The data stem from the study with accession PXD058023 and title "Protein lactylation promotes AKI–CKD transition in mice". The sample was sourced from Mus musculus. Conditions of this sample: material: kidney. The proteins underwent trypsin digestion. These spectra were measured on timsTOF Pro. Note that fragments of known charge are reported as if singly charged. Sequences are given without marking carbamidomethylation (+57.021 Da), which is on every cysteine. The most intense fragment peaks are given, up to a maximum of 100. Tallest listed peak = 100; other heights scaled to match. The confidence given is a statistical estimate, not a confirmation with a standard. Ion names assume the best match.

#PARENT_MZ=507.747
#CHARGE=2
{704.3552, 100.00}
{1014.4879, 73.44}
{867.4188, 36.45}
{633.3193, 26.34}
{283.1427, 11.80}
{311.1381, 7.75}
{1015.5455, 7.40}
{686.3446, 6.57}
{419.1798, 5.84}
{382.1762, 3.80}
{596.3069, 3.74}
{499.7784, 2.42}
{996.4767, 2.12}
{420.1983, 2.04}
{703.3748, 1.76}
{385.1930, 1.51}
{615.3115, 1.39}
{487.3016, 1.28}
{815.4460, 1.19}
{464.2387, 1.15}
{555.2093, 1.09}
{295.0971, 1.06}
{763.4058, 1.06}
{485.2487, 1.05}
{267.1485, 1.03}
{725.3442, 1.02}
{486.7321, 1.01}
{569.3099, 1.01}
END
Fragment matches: y(4) at 633.3193, y(5) +A at 704.3552, y(6) +Y at 867.4188, b(2) +FY at 311.1381, b(3) +A at 382.1762, b(4) +K(hib) at 596.3069, y(4)-H2O at 615.3115, y(5)-H2O at 686.3446, a(2) at 283.1427, precursor at 1014.4879
Best candidate: FYAK(hib)DER
Est. probability: 0.90
Mods: hydroxyisobutyrylation on K4
Formula: C46H67N11O15
Monoisotopic mass: 1013.4818 Da
Bond coverage: 4 of 6
Source protein: Cytosolic 5'-nucleotidase 1B (Nt5c1b, Q91YE9)
Precursor neutral mass: 1013.479 Da
Order taken from the database: D5-R7